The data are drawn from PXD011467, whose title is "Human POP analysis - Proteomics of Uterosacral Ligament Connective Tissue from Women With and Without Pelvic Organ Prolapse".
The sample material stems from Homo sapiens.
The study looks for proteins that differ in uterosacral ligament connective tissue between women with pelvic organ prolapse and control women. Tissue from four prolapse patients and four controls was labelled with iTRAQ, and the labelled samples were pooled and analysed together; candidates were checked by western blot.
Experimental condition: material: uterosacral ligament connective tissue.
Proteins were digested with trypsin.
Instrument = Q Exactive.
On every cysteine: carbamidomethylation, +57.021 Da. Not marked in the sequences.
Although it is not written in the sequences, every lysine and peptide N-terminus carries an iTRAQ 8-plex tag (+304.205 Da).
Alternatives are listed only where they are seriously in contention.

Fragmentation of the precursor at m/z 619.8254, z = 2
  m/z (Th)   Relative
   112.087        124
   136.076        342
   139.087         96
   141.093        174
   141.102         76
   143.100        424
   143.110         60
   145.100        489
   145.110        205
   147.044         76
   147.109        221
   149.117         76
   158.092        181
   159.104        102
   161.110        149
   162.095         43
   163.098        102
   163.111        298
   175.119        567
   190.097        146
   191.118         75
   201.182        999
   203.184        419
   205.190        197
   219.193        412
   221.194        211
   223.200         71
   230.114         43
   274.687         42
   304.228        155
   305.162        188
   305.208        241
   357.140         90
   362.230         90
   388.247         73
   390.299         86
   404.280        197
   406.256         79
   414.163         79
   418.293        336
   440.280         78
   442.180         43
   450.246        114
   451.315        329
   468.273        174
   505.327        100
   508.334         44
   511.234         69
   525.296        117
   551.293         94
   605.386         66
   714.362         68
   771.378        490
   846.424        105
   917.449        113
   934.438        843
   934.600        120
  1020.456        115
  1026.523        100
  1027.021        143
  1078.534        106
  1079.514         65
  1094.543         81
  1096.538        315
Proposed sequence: YGYTGAFR - 0.99
PTMs: only the fixed ones | Chemical formula: C51[13C]7H83N14[15N]O15 | Precursor error: -2.9 ppm | Bond coverage: 6 of 7 | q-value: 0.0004 | Precursor neutral mass: 1237.636 Da | Order not shown by the fragments: A6-F7
Matched peaks: y1 at 175.119, y7 at 771.378, imm. Y at 136.076, y2-NH3 at 305.162, y1-NH3 at 158.092, b1 at 468.273, imm. R-NH3 at 112.087, b2 at 525.296, y4 at 450.246, b5 at 846.424, y5 at 551.293, a1 at 440.280, y6 at 714.362, int. TGA at 230.114